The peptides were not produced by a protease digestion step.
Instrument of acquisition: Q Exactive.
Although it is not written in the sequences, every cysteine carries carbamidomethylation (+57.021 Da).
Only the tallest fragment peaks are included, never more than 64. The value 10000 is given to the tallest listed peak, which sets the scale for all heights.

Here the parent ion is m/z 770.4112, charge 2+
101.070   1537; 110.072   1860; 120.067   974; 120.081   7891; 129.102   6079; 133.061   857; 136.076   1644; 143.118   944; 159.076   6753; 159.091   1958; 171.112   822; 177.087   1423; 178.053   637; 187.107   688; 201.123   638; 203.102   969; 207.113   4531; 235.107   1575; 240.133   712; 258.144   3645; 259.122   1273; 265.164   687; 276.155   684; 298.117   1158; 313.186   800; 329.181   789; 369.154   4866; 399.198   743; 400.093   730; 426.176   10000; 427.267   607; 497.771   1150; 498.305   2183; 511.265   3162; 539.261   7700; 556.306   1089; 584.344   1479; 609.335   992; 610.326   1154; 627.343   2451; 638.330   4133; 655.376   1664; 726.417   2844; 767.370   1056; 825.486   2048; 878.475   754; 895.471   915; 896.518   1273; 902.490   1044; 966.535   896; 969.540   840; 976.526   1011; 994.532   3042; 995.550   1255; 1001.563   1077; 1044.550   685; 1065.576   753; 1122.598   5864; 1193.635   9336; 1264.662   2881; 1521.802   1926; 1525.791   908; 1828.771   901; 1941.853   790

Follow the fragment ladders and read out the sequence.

The neutral mass of the precursor (m/z 770.4112, 2+) is 1538.808 Da.

y ions: C-terminus first, starting mass water plus a proton (19.018):
y1 120.067: +101.049 = T
y2 177.087: +57.020 = G
y3 276.155: +99.068 = V
y ion 902.490: +626.335 = an unread stretch
y ion 1001.563: +99.073 = V
From the last y ion up to MH+: 538.25 = an unread stretch

b ions: N-terminus first, starting mass one proton (1.007):
b ion 298.117: +297.110 = an unread stretch
b ion 369.154: +71.037 = A
b ion 426.176: +57.022 = G
b ion 539.261: +113.085 = L/I
b ion 638.330: +99.069 = V
b ion 767.370: +129.040 = E
b ion 895.471: +128.101 = K
b ion 994.532: +99.061 = V
b ion 1122.598: +128.066 = Q
b ion 1193.635: +71.037 = A
b ion 1264.662: +71.027 = A
Between the last b ion and the whole peptide (MH+ - H2O): 257.14 = perhaps E + K, or R + T (order unknown)

Together the steps give (297.110 Da)AGLVEKVQAAVGT, with each open stretch written as its mass. L is written for L/I.

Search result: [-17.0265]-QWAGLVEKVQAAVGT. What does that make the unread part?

The gap of 297.110 is [-17.0265]-QW, calculated 297.111.
Its calculated mass is 1538.809 Da, and the precursor gives 1538.808.

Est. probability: 99%
Fragment annotation:
120.067  y1
177.087  y2
276.155  y3
902.490  y9
1001.563  y10
298.117  b2
369.154  b3
426.176  b4
539.261  b5
638.330  b6
767.370  b7
895.471  b8
994.532  b9
497.771  b9 2+
1122.598  b10
1193.635  b11
1264.662  b12
159.076  y2-H2O
258.144  y3-H2O
329.181  y4-H2O
627.343  y7-H2O
976.526  b9-H2O
511.265  a5
966.535  a9
143.118  int. GL-CO
171.112  int. GL
427.267  int. KVQA
101.070  Q immonium
159.091  W immonium